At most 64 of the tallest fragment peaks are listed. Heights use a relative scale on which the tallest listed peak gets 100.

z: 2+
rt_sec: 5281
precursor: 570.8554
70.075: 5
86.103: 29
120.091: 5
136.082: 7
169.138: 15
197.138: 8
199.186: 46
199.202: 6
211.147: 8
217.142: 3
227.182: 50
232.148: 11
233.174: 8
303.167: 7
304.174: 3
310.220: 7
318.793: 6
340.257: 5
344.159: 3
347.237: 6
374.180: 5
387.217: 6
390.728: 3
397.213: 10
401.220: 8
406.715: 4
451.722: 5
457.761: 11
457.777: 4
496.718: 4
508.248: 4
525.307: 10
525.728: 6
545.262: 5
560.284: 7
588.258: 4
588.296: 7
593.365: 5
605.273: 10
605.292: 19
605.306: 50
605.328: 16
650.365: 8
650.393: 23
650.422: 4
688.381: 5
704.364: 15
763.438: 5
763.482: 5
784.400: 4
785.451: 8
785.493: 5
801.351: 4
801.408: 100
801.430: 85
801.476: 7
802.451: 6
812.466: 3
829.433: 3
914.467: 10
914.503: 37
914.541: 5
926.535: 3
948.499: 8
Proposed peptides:
1) IILPVPFEGR 99%
Formula: C55H89N13O13 | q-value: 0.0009 | Protein's organism: Amphibalanus amphitrite
Annotation: 199.186 a2, 211.147 int(LP), 227.182 b2, 232.148 y2, 303.167 y5^2, 340.257 b3, 344.159 y3-NH3, 401.220 y7^2, 457.761 y8^2, 508.248 y4, 588.296 y5-NH3, 605.306 y5, 704.364 y6, 784.400 y7-NH3, 801.430 y7, 914.503 y8

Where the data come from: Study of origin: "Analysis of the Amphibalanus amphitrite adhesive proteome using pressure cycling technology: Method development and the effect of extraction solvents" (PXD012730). The sample was sourced from Amphibalanus amphitrite. Experimental condition: material: adhesive (gummy glue). Proteolysis: trypsin. Acquisition instrument: TripleTOF 5600.